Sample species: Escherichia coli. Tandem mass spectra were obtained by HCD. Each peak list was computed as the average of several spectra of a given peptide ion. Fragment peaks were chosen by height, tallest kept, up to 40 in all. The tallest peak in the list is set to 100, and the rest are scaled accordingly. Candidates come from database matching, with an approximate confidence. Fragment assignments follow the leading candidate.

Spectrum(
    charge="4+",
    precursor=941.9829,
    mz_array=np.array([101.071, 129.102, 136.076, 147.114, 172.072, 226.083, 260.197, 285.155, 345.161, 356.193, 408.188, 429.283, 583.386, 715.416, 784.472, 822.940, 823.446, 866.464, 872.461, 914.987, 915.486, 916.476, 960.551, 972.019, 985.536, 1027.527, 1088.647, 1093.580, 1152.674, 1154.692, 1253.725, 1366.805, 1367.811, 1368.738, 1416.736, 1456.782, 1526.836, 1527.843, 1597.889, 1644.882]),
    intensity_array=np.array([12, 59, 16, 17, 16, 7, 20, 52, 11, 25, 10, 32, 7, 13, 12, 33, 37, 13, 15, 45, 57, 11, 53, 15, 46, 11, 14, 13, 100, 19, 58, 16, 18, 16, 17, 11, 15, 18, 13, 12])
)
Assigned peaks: 147.114 (y1) | 260.197 (y2) | 960.551 (y9) | 1088.647 (y10) | 1644.882 (y15) | 822.940 (y15^2+) | 866.464 (y16^2+) | 914.987 (y17^2+) | 972.019 (y18^2+) | 583.386 (b5) | 872.461 (b7) | 985.536 (b8) | 129.102 (y1-18) | 1027.527 (y19-17^2+) | 101.071 (imm. Q) | 136.076 (imm. Y) | 823.446 (y15^2+ iso1) | 915.486 (y17^2+ iso1)
Peptide: KIVLEEC[Carbamidomethyl]LPNQQQNQNPSPC[Carbamidomethyl]AEVKPNAGYVVLK, 0.90
Formula: C163H266N46O52S2
Bonds covered: 11 of 32
Protein: CDP-diacylglycerol pyrophosphatase (cdh, P06282)
Residues: 36-68